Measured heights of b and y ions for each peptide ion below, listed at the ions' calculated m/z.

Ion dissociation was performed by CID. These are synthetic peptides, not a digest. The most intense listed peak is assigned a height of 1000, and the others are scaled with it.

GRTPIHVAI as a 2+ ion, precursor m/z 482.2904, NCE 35
203.139=20 (y2)
302.207=20 (y3)
325.205=20 (y6(2+))
331.690=530 (b6(2+))
381.224=1000 (b7(2+))
416.743=960 (b8(2+))
439.266=30 (y4)
525.314=110 (b5)
649.403=20 (y6)
662.373=160 (b6)
761.442=30 (b7)

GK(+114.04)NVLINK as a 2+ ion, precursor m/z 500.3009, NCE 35
147.113=40 (y1)
244.166=170 (y4(2+))
261.156=750 (y2)
300.167=250 (b2)
374.240=720 (y3)
414.210=150 (b3)
427.248=10 (b7(2+))
471.790=520 (y7(2+))
487.324=600 (y4)
513.278=200 (b4)
586.392=270 (y5)
626.362=490 (b5)
700.435=1000 (y6)
739.446=820 (b6)
853.489=200 (b7)

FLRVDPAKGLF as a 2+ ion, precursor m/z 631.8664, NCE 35
261.160=40 (b2)
279.170=20 (y2)
336.192=50 (y3)
374.205=10 (y7(2+))
400.227=70 (b7(2+))
417.261=170 (b3)
464.287=310 (y4)
492.785=270 (b9(2+))
501.790=20 (y9(2+))
516.329=90 (b4)
535.324=520 (y5)
549.327=1000 (b10(2+))
558.332=120 (y10(2+))
728.409=30 (b6)
747.404=20 (y7)
799.446=470 (b7)
846.472=30 (y8)
927.541=240 (b8)
984.562=40 (b9)
1002.573=20 (y9)
1097.647=20 (b10)

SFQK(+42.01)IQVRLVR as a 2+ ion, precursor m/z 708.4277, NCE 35
235.108=40 (b2)
274.187=40 (y2)
323.682=10 (b5(2+))
363.166=90 (b3)
385.753=30 (y6(2+))
387.271=170 (y3)
387.711=20 (b6(2+))
437.245=10 (b7(2+))
442.295=20 (y7(2+))
515.296=260 (b8(2+))
527.348=110 (y8(2+))
533.272=430 (b4)
543.373=80 (y4)
571.838=50 (b9(2+))
591.378=130 (y9(2+))
621.372=50 (b10(2+))
642.441=70 (y5)
646.356=170 (b5)
664.912=120 (y10(2+))
770.500=80 (y6)
774.414=50 (b6)
873.483=70 (b7)
883.584=110 (y7)
1029.584=160 (b8)
1053.689=30 (y8)
1142.668=170 (b9)
1181.748=10 (y9)
1241.736=1000 (b10)